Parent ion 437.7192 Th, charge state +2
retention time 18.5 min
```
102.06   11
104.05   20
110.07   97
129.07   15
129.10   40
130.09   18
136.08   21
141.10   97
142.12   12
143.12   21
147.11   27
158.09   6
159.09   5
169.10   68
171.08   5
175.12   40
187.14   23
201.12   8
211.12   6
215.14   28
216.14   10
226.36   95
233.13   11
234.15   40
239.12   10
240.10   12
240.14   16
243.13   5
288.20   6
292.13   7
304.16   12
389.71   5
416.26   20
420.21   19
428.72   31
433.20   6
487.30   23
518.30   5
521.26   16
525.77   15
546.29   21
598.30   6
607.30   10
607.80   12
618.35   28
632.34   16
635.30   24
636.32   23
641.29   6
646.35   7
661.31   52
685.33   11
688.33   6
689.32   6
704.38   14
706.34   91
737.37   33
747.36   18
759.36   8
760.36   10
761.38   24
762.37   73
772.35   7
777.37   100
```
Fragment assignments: y(1) +K = 147.11; y(2) +S = 234.15; y(4) +GE = 420.21; y(5) +T = 521.26; y(6) +N = 635.30; y(7) +A = 706.34; y(8) +A = 777.37; b(2) +PA = 169.10; b(3) +A = 240.14; b(7) = 641.29; y(1)-H2O = 129.10; y(1)-NH3 = 130.09; y(2)-H2O = 216.14; y(7)-H2O = 688.33; y(7)-NH3 = 689.32; y(8)-H2O = 759.36; a(2) = 141.10; precursor-H2O++ = 428.72; immonium E = 102.06
Call: PAANTGESK
Reliability: 99%
Alternatives: none close
PTMs: none | Formula: C35H59N11O15 | Calculated monoisotopic mass: 873.4192 Da | Bond coverage: 7 of 8 | Protein match: 14-3-3 protein epsilon (YWHAE, P62258) | Cleavage: one end was not made by the enzyme | Stretches of unproven order: G6-E7

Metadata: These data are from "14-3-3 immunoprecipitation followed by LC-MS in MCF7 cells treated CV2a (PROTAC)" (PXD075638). In terms of species, the sample is from Homo sapiens. Sample details: strain: MCF7; material: cells; extract: pan-14-3-3 immunoprecipitation. The digestion used trypsin. Acquired on Orbitrap Exploris 480 with HCD.